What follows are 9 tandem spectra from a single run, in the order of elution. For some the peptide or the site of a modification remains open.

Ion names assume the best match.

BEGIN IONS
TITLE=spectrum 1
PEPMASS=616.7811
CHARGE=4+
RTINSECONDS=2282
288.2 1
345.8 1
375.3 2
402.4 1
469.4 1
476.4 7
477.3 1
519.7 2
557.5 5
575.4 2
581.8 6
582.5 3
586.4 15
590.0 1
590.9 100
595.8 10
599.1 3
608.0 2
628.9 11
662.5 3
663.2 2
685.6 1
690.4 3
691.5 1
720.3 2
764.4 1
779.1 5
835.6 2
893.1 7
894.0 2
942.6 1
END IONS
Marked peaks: [(476.4, "y4"), (557.5, "y5-H2O"), (690.4, "y6"), (477.3, "y4 iso1"), (691.5, "y6 iso1")]
Proposed peptides:
#1 [+57.0215]-NSC[+57.0215]IVC[+57.0215]NMGHSNTEIDVTSLR - very low, 25%
#2 NSC[+57.0215]IVC[+57.0215]NM[+57.0215]GHSNTEIDVTSLR - very low, 10%
#3 NSC[+57.0215]IVC[+57.0215]NMGH[+57.0215]SNTEIDVTSLR - very low, 5%

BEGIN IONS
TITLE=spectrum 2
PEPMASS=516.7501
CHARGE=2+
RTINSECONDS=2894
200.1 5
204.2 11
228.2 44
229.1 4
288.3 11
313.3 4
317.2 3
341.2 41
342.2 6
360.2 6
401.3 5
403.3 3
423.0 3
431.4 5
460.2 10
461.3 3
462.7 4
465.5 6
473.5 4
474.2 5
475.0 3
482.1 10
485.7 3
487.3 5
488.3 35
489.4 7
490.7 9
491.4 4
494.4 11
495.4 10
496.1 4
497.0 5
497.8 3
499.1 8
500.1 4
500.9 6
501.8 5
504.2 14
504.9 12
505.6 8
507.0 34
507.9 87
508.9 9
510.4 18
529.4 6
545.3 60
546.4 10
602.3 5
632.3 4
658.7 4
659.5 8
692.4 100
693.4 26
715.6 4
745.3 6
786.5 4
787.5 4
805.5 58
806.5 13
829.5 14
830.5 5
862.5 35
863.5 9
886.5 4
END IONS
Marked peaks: no assignments
Proposed peptides: unidentified

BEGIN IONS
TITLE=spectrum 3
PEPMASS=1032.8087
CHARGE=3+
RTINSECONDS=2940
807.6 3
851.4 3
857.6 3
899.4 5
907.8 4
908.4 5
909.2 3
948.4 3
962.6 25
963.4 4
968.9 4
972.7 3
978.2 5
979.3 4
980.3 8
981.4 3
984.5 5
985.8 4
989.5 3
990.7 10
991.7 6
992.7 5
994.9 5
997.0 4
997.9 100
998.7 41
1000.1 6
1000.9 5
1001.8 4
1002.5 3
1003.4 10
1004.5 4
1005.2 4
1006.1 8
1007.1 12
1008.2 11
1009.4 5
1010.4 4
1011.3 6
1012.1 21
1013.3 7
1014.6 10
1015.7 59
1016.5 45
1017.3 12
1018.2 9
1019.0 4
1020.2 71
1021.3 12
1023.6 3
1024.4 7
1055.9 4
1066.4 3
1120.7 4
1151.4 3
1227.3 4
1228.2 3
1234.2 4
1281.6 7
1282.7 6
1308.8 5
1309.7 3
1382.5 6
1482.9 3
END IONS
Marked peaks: [(990.7, "y17-H2O++"), (857.6, "y7")]
Proposed peptides:
#1 C[+57.0215]QVKDHEDSSLQ[+0.9840]WSNPAQQTLYFGEK - very low, 20%
#2 C[+57.0215]Q[+0.9840]VKDHEDSSLQWSNPAQQTLYFGEK - very low, 10%
#3 C[+57.0215]QVKDHEDSSLQWSNPAQQTLYFGEK as its M+1 isotope - very low, 5%
#4 C[+57.0215]QVKDHEDSSLQWSN[+0.9840]PAQQTLYFGEK - very low, 5%

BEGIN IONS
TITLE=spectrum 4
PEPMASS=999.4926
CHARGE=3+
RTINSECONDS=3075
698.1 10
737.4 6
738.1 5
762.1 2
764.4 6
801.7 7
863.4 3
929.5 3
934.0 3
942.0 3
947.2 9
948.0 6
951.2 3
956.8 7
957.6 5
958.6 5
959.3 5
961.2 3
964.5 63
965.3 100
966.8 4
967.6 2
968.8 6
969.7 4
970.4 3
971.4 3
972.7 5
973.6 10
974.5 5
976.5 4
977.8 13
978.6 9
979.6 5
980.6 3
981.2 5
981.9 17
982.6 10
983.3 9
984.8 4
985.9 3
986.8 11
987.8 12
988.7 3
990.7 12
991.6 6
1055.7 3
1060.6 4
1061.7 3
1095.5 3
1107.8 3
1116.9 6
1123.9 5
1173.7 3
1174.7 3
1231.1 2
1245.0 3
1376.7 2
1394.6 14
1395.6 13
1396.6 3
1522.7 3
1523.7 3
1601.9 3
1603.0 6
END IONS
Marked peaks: [(1394.6, "y12"), (1395.6, "y12 iso1"), (698.1, "y12++"), (801.7, "b14++"), (764.4, "y6"), (976.5, "y8-H2O"), (1060.6, "b9"), (1601.9, "b14"), (1522.7, "y13"), (863.4, "y7"), (929.5, "b8-H2O"), (951.2, "b17++"), (1095.5, "y9"), (1061.7, "b9 iso1"), (1523.7, "y13 iso1"), (1173.7, "b10"), (762.1, "y13++")]
Proposed peptides:
#1 YRIEQGSLILSNVQPSDTMVTQC[+57.0215]EAR as its M+1 isotope - medium, 75%

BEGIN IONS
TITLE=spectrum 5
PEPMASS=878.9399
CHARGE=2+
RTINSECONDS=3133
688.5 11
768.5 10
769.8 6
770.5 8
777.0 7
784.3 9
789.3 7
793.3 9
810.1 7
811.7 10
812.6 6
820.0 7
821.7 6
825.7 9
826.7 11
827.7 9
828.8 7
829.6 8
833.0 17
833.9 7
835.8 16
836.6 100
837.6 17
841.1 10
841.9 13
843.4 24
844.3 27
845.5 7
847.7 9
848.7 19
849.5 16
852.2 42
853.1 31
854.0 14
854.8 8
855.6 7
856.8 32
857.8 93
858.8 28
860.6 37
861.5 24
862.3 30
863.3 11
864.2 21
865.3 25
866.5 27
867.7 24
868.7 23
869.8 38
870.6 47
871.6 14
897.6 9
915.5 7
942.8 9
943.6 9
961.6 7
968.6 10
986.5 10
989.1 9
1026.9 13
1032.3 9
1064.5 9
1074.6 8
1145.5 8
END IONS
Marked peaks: no assignments
Proposed peptides: unknown

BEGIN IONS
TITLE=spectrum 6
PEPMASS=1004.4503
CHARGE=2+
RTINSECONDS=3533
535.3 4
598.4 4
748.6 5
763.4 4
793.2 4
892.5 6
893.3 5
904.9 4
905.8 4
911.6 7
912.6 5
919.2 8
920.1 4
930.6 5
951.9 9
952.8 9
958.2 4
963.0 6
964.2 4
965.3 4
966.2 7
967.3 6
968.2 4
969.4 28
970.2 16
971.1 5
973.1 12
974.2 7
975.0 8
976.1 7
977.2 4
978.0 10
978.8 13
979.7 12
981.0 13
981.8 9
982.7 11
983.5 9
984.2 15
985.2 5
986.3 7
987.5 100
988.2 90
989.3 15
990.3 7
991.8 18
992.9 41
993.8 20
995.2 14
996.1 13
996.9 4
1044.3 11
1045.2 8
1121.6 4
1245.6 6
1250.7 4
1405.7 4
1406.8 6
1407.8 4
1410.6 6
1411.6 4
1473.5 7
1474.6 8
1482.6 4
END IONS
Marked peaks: [(988.2, "b8"), (989.3, "b8 iso1"), (995.2, "parent-H2O++"), (1473.5, "b12"), (1245.6, "b10"), (1410.6, "y11"), (892.5, "y7"), (1411.6, "y11 iso1"), (598.4, "b5"), (763.4, "y6"), (535.3, "y4"), (1121.6, "y9"), (1250.7, "y10")]
Proposed peptides:
#1 [+43.0058]-QLELAC[+57.0215]ETQEEVDSWK - fairly high, 90%
Formula: C84H130N22O33S; Calculated mass: 2006.8891 Da; Precursor mass error: -1.5 ppm; Backbone bonds with an ion: 7 of 15; Taxon: Mus musculus

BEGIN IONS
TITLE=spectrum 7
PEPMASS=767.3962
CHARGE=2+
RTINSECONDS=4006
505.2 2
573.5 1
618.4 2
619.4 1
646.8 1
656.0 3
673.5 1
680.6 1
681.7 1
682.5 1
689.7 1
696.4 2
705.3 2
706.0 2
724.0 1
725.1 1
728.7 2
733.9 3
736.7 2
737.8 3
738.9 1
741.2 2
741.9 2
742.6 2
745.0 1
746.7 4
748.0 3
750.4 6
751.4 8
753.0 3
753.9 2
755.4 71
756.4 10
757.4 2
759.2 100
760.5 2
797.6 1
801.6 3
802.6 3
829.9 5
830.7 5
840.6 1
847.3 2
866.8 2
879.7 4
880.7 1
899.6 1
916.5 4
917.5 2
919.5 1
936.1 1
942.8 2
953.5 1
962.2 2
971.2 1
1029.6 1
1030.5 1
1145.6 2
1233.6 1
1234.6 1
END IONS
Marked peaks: no assignments
Proposed peptides: unknown

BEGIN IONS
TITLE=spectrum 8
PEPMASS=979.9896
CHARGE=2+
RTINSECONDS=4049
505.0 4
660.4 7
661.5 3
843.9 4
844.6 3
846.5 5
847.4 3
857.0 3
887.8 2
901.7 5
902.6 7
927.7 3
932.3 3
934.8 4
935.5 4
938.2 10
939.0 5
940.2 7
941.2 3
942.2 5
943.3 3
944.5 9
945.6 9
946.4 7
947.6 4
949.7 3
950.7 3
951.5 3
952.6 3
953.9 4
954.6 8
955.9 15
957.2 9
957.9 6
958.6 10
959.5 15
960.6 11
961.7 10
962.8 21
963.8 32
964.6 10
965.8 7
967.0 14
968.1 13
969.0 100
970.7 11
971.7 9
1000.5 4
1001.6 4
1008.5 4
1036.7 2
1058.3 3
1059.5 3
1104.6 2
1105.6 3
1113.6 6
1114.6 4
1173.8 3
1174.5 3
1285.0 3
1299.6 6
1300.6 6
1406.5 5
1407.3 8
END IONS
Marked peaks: [(959.5, "y8"), (960.6, "y8 iso1"), (660.4, "y6"), (1113.6, "b11"), (1299.6, "b12"), (1300.6, "b12 iso1"), (846.5, "y7"), (1000.5, "b10"), (1114.6, "b11 iso1"), (847.4, "y7 iso1"), (661.5, "y6 iso1")]
Proposed peptides:
#1 [+43.0058]-ISVGSDADLVIWDPDSVK - low, 40%

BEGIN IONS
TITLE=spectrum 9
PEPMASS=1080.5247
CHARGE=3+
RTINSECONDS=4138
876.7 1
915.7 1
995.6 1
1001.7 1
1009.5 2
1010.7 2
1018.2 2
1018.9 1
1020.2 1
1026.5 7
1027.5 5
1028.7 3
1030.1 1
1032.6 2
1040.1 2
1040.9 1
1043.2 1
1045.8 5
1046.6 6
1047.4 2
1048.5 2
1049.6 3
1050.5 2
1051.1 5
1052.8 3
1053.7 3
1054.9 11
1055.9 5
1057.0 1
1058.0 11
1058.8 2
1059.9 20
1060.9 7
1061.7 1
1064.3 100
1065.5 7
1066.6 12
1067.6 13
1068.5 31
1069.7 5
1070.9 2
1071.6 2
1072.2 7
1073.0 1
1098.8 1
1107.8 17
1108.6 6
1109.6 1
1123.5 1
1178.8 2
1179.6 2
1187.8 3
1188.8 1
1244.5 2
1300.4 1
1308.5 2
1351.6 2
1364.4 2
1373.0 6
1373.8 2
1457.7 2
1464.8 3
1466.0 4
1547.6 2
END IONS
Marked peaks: [(1107.8, "y17++"), (1066.6, "b17++"), (1058.0, "b17-NH3++ or b17-H2O++"), (1026.5, "b8"), (1051.1, "y16++"), (1027.5, "b8 iso1"), (1466.0, "b23++"), (1187.8, "b19++")]
Proposed peptides:
#1 [+43.0058]-LRPEMLQDLRENTEFSELELQEWYK - medium, 75%

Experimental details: Sample species: Mus musculus. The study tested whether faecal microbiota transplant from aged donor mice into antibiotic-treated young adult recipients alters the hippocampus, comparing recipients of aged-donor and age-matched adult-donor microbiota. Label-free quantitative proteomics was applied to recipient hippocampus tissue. Proteolytic enzyme: trypsin. MS instrument: Orbitrap Fusion ETD | fragmentation: CID. Fragment masses are of low resolution, good to about 0.5 m/z.